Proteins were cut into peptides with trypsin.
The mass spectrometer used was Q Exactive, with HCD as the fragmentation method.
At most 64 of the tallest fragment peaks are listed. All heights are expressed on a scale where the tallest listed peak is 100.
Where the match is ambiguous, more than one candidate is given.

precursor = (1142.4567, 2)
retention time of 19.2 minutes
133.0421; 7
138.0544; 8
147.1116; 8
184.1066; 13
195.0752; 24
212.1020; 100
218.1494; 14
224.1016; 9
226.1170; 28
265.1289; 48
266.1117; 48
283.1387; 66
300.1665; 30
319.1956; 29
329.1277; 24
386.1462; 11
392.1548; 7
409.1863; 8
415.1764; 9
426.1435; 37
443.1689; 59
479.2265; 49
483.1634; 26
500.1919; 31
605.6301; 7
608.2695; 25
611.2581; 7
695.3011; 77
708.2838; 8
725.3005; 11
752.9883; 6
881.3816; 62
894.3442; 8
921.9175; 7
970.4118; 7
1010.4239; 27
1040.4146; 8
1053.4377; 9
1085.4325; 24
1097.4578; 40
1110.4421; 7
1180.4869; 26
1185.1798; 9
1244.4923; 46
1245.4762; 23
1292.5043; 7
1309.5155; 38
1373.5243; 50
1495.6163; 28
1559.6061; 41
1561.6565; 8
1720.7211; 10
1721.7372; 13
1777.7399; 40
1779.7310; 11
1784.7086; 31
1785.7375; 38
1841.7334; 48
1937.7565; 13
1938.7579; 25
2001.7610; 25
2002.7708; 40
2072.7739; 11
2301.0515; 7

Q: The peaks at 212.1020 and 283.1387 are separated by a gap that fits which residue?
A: The spacing comes out at 71.0367. That corresponds to alanine (A), residue mass 71.0371.

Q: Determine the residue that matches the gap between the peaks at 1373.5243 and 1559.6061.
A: gap=186.0818; residue=tryptophan (W); residue mass=186.0793

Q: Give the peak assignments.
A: 147.1116 -> y1+ +K; 218.1494 -> y2+ +A; 319.1956 -> y3+ +T; 479.2265 -> y4+ +C(+57.02); 608.2695 -> y5+ +E; 695.3011 -> y6+ +S; 881.3816 -> y7+ +W; 1010.4239 -> y8+ +E; 1097.4578 -> y9+ +S; 1244.4923 -> y10+ +M(+15.99); 1373.5243 -> y11+ +E; 1559.6061 -> y12+ +W; 1784.7086 -> y14+ +PQ; 1841.7334 -> y15+ +G; 2001.7610 -> y16+ +C(+57.02); 2072.7739 -> y17+ +A; 1085.4325 -> y18++ +P; 212.1020 -> b2+ +NP; 283.1387 -> b3+ +A; 443.1689 -> b4+ +C(+57.02); 500.1919 -> b5+ +G; 725.3005 -> b7+ +PQ; 1040.4146 -> b9+ +WE; 1180.4869 -> y10-CH4SO+; 1495.6163 -> y12-CH4SO+; 1720.7211 -> y14-CH4SO+; 1777.7399 -> y15-CH4SO+; 1053.4377 -> y18-CH4SO++; 195.0752 -> b2-NH3+; 265.1289 -> b3-H2O+; 266.1117 -> b3-NH3+; 426.1435 -> b4-NH3+; 483.1634 -> b5-NH3+; 708.2838 -> b7-NH3+; 894.3442 -> b8-NH3+; 2002.7708 -> b17-CH4SO+; 184.1066 -> a2+; 415.1764 -> a4+; 226.1170 -> internal PQ; 329.1277 -> internal PAC(+57.02); 386.1462 -> internal PAC(+57.02)G; 611.2581 -> internal PAC(+57.02)GPQ; 133.0421 -> imm C(cam); 1721.7372 -> y14-CH4SO+ isotope

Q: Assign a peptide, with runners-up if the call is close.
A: NPAC(+57.02)GPQWEM(+15.99)SEWSEC(+57.02)TAK 99%

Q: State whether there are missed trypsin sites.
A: It has none.

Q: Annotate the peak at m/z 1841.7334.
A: The annotation at m/z 1841.7334 is y15+, which stands for the last 15 residues (GPQWEMSEWSECTAK), charge 1+.

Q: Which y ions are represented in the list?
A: y1, y2, y3, y4, y5, y6, y7, y8, y9, y10, y11, y12, y14, y15, y16, y17 and y18.

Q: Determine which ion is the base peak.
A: At m/z 212.1020: b2+, corresponding to the first 2 residues (NP), charge 1+.